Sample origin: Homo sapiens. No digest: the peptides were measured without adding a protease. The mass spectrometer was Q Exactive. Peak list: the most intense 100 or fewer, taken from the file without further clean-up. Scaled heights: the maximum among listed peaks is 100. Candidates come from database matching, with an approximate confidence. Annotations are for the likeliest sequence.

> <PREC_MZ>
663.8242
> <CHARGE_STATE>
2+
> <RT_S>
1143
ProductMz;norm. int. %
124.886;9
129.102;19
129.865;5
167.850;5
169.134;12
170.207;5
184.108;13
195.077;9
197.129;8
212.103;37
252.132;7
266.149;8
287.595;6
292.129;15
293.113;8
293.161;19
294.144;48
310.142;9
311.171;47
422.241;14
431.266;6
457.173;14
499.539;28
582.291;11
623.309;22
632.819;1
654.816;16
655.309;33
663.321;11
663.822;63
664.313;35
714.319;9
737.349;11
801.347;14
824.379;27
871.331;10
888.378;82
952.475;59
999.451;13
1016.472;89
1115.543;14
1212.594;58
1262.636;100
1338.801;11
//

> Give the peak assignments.
y(2) +QY 310.142 | y(3) +M[+15.9949] 457.173 | y(5) +KE 714.319 | y(6) +S 801.347 | y(7) +S 888.378 | y(8) +K 1016.472 | y(9) +V 1115.543 | y(10) +P 1212.594 | b(2) +NP 212.103 | b(3) +V 311.171 | y(2)-H2O 292.129 | y(2)-NH3 293.113 | y(6)-CH4SO 737.349 | y(7)-CH4SO 824.379 | y(8)-CH4SO 952.475 | y(8)-NH3 999.451 | b(2)-NH3 195.077 | b(3)-H2O 293.161 | b(3)-NH3 294.144 | b(4)-NH3 422.241 | a(2) 184.108 | precursor-H2O 2+ 654.816 | precursor-NH3 2+ 655.309 | precursor 2+ 663.822 | PV-CO internal 169.134 | PV internal 197.129

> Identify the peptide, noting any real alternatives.
- NPVKSSKEM[+15.9949]QY - 99%

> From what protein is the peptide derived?
Microtubule-associated protein 1B (MAP1B, P46821), residues 426 to 436.

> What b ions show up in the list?
b2 and b3.